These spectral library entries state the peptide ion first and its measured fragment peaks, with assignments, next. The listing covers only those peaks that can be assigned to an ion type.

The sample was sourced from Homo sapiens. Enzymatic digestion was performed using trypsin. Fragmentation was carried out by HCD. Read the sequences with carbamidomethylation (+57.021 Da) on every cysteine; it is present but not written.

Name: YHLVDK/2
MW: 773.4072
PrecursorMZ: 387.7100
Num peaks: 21
110.0715 30 immonium H
129.1023 39 y1-H2O
130.0864 39 y1-NH3
136.0758 47 immonium Y
147.1127 32 y1
185.1650 7 internal-LV-CO
213.1594 4 internal-LV
223.1552 13 internal-HL-CO
244.1289 6 y2-H2O
245.1135 4 y2-NH3
251.1503 26 internal-HL
262.1396 52 y2
273.1344 22 a2
301.1297 100 b2
306.1791 56 y5++
361.2077 22 y3
414.2142 27 b3
465.2474 14 internal-HLVD
474.2942 41 y4
513.2781 4 b4
611.3504 15 y5
Certainty: 0.98